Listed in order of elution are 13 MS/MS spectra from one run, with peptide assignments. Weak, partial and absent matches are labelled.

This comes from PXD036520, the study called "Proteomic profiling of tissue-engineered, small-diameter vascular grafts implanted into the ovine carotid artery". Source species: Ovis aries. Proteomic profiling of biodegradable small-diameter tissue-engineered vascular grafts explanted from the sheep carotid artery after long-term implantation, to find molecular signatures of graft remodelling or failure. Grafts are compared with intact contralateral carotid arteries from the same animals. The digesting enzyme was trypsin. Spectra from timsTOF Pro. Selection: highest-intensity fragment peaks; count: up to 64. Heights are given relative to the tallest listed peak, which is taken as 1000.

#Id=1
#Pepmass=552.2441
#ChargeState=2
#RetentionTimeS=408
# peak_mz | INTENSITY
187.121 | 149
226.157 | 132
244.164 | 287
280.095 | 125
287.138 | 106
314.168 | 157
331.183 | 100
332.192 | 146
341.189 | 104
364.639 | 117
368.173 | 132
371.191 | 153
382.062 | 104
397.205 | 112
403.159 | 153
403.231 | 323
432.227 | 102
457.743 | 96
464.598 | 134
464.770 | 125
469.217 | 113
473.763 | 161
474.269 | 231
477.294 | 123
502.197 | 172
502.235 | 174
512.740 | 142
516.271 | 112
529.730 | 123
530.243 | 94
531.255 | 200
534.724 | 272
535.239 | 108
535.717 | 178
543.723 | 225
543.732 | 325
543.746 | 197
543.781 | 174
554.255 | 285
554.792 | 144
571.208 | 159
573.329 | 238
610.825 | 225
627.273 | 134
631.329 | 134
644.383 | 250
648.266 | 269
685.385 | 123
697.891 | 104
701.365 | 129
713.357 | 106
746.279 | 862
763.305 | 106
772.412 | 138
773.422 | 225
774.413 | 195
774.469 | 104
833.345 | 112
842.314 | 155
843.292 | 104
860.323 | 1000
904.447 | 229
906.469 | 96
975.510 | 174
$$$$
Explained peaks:
244.164: y2 +PK
746.279: b6
860.323: b7 +N
226.157: y2-18
364.639: b6-18^2
842.314: b7-18
843.292: b7-17
543.732: precursor-17^2
Sequence: C(pyrocam)TTREDNPK, 30%

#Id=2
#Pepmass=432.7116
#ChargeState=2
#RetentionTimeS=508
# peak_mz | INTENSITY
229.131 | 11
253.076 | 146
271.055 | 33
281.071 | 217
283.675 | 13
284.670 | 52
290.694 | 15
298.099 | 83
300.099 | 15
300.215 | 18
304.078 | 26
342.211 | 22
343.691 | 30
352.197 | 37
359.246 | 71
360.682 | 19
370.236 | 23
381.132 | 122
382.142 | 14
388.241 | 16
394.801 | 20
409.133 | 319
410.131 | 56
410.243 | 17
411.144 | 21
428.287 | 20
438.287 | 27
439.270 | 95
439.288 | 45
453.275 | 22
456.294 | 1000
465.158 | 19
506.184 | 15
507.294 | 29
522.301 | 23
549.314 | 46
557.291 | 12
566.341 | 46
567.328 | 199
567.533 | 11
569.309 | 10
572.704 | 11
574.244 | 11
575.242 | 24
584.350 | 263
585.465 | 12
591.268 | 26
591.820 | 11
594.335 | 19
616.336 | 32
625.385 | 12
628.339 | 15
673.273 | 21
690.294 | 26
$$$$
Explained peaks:
359.246: y3 +LAR
456.294: y4 +P
584.350: y5 +Q
281.071: b2 +C(pyrocam)H
409.133: b3 +Q
506.184: b4 +P
690.294: b6 +LA
229.131: y2-17
342.211: y3-17
438.287: y4-18
439.270: y4-17
567.328: y5-17
673.273: b6-17
253.076: a2
381.132: a3
410.243: int(QPLA)
Sequence: C(pyrocam)HQPLAR, 60%

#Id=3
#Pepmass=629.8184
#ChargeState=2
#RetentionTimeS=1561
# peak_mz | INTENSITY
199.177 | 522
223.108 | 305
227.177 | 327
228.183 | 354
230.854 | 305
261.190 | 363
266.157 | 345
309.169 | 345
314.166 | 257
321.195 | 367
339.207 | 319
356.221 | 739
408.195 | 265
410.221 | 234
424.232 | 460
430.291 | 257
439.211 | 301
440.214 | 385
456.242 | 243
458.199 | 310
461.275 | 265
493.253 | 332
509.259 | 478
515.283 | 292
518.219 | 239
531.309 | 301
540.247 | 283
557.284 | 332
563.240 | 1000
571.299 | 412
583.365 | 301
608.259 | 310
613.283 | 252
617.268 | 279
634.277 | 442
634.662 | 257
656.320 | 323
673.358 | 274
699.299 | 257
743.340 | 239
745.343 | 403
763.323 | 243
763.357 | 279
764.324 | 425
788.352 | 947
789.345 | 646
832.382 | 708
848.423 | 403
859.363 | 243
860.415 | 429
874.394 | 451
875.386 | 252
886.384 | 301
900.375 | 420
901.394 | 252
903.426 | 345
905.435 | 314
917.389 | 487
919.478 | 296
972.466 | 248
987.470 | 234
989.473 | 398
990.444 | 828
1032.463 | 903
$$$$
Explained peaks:
424.232: y3 +HK(carb)P
571.299: y4 +F
832.382: y6 +C(cam)T
903.426: y7 +A
1032.463: y8 +E
227.177: b2 +LL
356.221: b3 +E
972.466: b8
886.384: y7-17
456.242: int(FHK(carb))
557.284: int(TFHK(carb))
Sequence: LLEAC(cam)TFHK(carb)P, 90%
Modified residues: carbamidomethylation on C5 and carbamylation on K9

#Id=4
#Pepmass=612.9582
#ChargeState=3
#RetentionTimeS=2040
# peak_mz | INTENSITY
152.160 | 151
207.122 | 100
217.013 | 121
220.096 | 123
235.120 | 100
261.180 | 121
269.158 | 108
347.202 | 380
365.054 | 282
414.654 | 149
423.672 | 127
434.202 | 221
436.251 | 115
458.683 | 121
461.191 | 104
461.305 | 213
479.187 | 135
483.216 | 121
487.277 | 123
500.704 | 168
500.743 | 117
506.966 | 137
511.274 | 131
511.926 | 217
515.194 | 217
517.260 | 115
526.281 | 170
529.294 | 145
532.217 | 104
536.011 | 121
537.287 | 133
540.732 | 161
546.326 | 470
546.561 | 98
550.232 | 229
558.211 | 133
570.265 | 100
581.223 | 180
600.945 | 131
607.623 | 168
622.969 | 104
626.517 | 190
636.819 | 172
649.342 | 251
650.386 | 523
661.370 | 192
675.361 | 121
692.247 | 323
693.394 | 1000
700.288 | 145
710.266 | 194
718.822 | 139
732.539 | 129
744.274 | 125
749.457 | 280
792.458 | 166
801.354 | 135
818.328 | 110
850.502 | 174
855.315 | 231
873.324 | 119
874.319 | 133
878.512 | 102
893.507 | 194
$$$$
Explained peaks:
546.326: y4
693.394: y5 +F
347.202: y5^2
792.458: y6 +V
893.507: y7 +T
479.187: b4
550.232: b5 +A
710.266: b6 +C(cam)
873.324: b7 +Y
529.294: y4-17
532.217: b5-18
692.247: b6-18
855.315: b7-18
700.288: int(PHAC(cam)YA)
Sequence: EDPHAC(cam)YATVFDKLK(carb), 70%; or EDPHAC(cam)YATVFDK(carb)LK, 15%

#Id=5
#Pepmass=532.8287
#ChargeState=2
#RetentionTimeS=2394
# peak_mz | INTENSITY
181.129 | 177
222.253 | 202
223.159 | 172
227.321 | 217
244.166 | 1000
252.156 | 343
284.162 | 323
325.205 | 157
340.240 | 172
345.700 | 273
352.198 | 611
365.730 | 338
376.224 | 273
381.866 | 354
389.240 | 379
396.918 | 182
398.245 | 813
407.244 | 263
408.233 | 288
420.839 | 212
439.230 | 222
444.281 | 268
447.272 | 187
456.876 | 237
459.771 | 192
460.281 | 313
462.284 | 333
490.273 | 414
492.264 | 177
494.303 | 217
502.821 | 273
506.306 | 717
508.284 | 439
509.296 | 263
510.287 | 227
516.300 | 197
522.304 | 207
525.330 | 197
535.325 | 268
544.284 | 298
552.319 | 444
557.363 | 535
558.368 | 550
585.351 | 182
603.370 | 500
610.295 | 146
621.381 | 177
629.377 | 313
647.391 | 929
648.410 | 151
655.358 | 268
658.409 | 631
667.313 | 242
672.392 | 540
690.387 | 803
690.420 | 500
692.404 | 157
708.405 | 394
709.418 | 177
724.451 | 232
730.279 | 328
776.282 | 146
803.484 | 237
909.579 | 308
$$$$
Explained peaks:
244.166: y2 +PK
444.281: y4 +SL
557.363: y5 +L
658.409: y6 +T
398.245: y7^2 +H
407.244: b3 +(carb)-LIH
508.284: b4 +T
621.381: b5 +L
708.405: b6 +S
459.771: b8^2 +LP
389.240: y7-18^2
490.273: b4-18
603.370: b5-18
690.387: b6-18
345.700: b6-18^2
803.484: b7-18
352.198: int(IHT)
439.230: int(HTLS)
Sequence: (carb)-LIHTLSLPK, 80%

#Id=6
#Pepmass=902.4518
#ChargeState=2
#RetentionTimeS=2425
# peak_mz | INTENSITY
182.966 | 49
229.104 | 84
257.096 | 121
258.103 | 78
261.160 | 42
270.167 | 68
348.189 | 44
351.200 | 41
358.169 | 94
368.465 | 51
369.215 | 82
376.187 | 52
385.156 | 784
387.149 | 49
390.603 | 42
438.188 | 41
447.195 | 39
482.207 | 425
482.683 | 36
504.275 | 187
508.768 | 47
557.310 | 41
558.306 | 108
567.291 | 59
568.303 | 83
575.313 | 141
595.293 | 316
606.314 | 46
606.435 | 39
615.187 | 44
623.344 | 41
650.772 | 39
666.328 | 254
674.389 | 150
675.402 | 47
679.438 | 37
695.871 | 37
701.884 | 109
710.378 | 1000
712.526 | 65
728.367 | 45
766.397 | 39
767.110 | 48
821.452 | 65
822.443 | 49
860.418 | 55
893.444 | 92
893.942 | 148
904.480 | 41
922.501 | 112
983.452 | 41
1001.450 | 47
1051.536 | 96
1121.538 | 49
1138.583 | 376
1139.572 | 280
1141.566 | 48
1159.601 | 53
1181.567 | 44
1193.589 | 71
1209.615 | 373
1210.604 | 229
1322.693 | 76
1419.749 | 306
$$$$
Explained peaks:
261.160: y2 +NK
376.187: y3 +D
504.275: y4 +K
575.313: y5 +A
674.389: y6 +V
821.452: y7 +F
922.501: y8 +T
1051.536: y9 +E
1138.583: y10 +S
1209.615: y11 +A
1322.693: y12 +L
1419.749: y13 +P
710.378: y13^2
257.096: b2 +C(pyrocam)L
385.156: b3 +Q
482.207: b4 +P
595.293: b5 +L
666.328: b6 +A
983.452: b9 +SET
358.169: y3-18
557.310: y5-18
904.480: y8-18
1121.538: y10-17
822.443: y15-17^2
229.104: a2
893.444: precursor-18^2
893.942: precursor-17^2
369.215: int(PLAS)
Sequence: C(pyrocam)LQPLASETFVAKDNK, 75%

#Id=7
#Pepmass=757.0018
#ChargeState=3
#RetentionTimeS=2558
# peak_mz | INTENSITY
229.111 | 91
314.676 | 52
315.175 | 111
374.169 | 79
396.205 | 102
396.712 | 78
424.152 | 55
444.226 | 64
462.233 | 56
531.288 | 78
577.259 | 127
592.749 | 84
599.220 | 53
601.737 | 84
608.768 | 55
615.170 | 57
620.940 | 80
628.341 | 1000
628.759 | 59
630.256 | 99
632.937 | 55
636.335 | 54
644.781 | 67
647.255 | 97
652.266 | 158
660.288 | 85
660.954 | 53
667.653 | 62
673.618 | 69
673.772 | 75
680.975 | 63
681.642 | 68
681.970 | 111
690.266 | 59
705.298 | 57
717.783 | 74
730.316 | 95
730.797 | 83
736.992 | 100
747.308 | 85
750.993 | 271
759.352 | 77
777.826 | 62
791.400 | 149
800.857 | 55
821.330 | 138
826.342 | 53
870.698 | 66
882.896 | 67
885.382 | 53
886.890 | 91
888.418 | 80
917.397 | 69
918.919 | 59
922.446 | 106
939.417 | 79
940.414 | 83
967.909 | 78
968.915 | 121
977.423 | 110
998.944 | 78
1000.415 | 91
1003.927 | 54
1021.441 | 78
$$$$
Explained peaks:
821.330: y7
1003.927: b17^2
690.266: y6-17
886.890: y15-18^2
750.993: precursor-17^3
Sequence: YLSNAYSRDEFTNTC(cam)PSDK as its M+1 isotope, 55%

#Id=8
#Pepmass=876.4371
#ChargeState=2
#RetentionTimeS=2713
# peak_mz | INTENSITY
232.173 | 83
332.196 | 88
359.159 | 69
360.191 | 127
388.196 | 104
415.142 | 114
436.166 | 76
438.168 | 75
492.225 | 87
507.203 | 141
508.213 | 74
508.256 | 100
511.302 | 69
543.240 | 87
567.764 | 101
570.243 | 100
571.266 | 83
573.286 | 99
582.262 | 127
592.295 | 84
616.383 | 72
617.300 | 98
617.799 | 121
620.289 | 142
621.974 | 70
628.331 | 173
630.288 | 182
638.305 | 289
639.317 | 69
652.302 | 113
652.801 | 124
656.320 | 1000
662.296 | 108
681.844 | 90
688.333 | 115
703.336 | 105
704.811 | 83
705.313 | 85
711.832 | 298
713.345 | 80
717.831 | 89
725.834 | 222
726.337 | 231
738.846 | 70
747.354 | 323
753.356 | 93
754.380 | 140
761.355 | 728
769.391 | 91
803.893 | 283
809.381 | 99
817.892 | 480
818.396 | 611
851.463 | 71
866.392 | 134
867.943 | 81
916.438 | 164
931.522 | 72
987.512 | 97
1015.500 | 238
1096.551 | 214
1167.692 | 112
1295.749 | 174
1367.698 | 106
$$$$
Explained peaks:
1096.551: y9
415.142: b3 +C(pyrocam)RD
543.240: b4 +K
656.320: b5 +L
916.438: b7 +PY
1015.500: b8 +V
508.256: b8^2
652.302: b10^2 +C(cam)Q
725.834: b11^2 +F
761.355: b12^2 +A
817.892: b13^2 +I
638.305: b5-18
809.381: b13-17^2
987.512: a8
332.196: int(FAI)
360.191: int(PYV)
436.166: int(C(cam)QF)
507.203: int(C(cam)QFA)
652.801: b10^2 13C
726.337: b11^2 13C
818.396: b13^2 13C
Sequence: C(pyrocam)RDKLPYVC(cam)QFAIV, 70%

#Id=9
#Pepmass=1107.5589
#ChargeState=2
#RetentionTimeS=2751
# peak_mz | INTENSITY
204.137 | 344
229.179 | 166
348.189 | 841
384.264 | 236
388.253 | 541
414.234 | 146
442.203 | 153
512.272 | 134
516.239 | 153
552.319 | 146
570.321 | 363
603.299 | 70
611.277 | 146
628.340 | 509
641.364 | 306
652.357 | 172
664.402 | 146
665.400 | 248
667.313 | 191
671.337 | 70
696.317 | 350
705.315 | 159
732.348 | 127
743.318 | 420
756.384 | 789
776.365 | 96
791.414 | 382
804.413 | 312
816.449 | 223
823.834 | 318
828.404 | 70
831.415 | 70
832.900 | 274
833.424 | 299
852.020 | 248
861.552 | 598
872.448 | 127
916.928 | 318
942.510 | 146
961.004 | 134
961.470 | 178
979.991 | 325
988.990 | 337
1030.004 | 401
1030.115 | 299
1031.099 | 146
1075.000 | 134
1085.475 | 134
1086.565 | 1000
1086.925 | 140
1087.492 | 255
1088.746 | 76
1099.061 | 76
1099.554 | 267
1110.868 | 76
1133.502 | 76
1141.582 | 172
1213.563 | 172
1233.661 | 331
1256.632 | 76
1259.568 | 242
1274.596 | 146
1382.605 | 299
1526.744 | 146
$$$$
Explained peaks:
204.137: y2 +GK
388.253: y4 +IA
664.402: y6 +LY
1256.632: y12
979.991: y19^2
384.264: b3 +(carb)-IVK
570.321: b5 +GE
641.364: b6 +A
756.384: b7 +D
552.319: b5-18
961.470: b18-18^2
1099.061: precursor-17^2
348.189: int(YIA)
414.234: int(VKGE)
Sequence: (carb)-IVKGEADAMSLDGGYLYIAGK, 30%

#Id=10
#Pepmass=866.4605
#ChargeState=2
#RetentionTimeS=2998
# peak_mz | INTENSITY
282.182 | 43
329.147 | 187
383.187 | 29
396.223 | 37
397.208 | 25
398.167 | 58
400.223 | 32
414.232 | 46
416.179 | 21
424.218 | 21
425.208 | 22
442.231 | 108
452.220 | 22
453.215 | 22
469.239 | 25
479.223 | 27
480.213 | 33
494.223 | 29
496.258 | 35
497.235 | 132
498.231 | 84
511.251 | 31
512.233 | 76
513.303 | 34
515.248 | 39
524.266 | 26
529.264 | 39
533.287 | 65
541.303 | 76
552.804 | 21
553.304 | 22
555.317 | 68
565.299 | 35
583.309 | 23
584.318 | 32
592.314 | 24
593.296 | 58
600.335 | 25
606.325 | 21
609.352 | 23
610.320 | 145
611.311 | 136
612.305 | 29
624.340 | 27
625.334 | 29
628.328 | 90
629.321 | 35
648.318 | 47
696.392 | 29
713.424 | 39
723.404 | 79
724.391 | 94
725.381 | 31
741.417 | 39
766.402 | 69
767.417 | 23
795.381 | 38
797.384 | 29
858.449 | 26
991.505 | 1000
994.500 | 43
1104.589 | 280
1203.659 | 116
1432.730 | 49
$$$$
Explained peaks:
533.287: y4
648.318: y5 +D
795.381: y6 +F
991.505: y8 +PV
496.258: y8^2
1104.589: y9 +L
552.804: y9^2
1203.659: y10 +V
1432.730: y12 +NN(deam)
766.402: y13^2 +V
414.232: b4
529.264: b5 +N(deam)
628.328: b6 +V
741.417: b7 +L
282.182: b3-18
396.223: b4-18
397.208: b4-17
511.251: b5-18
512.233: b5-17
610.320: b6-18
611.311: b6-17
723.404: b7-18
724.391: b7-17
600.335: a6
713.424: a7
329.147: int(VNN(deam))
416.179: int(SVNN(deam))
442.231: int(NN(deam)VL)
553.304: y9^2 13C
Sequence: ISVNN(deam)VLPVFDNLMR, 90%; or ISVN(deam)NVLPVFDNLMR, 10%
Modified residues: deamidation on N5

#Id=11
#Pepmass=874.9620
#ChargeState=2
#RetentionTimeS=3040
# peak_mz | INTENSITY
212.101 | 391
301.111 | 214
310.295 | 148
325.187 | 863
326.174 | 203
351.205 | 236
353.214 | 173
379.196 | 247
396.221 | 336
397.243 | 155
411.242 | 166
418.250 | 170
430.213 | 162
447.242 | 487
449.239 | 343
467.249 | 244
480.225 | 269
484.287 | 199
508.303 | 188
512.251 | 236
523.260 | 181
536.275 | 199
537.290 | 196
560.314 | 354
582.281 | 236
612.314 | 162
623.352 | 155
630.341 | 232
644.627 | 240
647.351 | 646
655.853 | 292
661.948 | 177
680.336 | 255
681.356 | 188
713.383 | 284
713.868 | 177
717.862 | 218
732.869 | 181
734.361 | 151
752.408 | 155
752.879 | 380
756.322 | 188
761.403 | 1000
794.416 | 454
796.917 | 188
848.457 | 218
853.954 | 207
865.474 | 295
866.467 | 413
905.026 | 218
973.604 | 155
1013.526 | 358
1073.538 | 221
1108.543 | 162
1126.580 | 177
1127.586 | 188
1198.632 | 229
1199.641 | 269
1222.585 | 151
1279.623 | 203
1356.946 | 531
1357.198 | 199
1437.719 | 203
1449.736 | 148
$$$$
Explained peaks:
447.242: y3 +YHK
560.314: y4 +I
647.351: y5 +S
794.416: y6 +F
865.474: y7 +A
1126.580: y9 +NF
655.853: y11^2 +LA
761.403: y13^2 +PN
796.917: y14^2 +A
325.187: b3 +(carb)-IAP
623.352: b6 +NLA
430.213: y3-17
1108.543: y9-18
752.879: y13-17^2
866.467: b8-18
480.225: int(NFAF)
1127.586: y9 13C
Sequence: (carb)-IAPNLANFAFSIYHK, 90%
Modified residues: carbamylation on the N-terminus

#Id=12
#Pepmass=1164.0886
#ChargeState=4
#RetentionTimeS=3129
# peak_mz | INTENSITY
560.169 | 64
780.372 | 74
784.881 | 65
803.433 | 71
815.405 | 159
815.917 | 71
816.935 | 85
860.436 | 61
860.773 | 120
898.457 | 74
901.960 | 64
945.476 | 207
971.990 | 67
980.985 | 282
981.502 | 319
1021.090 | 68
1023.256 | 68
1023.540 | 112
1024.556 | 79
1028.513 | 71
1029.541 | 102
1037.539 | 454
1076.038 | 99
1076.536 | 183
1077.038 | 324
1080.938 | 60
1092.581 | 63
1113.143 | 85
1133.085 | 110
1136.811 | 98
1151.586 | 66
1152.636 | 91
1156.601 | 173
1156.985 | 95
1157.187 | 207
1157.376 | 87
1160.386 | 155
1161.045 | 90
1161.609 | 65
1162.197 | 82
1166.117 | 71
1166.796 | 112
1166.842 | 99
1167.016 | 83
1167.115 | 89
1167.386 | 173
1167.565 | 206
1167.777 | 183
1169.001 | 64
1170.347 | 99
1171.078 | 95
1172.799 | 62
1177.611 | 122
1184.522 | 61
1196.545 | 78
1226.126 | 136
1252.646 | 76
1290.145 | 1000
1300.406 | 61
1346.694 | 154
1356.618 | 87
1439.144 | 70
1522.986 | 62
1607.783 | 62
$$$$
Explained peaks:
898.457: y15^2
981.502: b17^2
Sequence: AFALYKAIEEGVNHMWTVSAFQQHPRTVFVC(cam)DEDATLELK as its M+2 isotope, 40%; or NWNPGTYLPDTISGSDLLGPTLSEARPEALPPPSSSETAVVSDSK, 5%

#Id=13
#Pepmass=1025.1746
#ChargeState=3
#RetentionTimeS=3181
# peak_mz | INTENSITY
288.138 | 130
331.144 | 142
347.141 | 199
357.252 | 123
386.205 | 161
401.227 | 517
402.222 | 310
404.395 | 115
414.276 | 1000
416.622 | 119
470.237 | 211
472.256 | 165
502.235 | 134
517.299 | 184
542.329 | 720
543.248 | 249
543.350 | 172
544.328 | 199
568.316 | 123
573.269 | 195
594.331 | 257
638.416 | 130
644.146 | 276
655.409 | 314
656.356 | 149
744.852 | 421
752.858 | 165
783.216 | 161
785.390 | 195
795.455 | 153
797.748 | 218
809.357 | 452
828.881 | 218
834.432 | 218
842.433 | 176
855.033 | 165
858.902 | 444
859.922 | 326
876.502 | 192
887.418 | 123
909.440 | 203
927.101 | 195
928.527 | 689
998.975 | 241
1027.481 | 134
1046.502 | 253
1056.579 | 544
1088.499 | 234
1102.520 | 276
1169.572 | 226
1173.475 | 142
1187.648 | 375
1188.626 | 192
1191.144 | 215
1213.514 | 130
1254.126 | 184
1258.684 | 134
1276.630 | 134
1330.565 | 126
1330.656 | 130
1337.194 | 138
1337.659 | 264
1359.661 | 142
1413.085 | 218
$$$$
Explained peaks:
357.252: y3 +PLK
414.276: y4 +G
542.329: y5 +Q
655.409: y6 +L
928.527: y8 +SW
1056.579: y9 +Q
1187.648: y10 +M
1258.684: y11 +A
288.138: b2 +(carb)-ML
401.227: b3 +L
472.256: b4 +A
1359.661: b11
744.852: b12^2 +E
809.357: b13^2 +E
858.902: b14^2 +V
1213.514: b10-18
331.144: int(AMQ)
347.141: int(MQS)
573.269: int(WKEE)
Sequence: (carb)-MLLADQDQSWKEEVVAMQSWLQGPLK, 85%
Modified residues: carbamylation on the N-terminus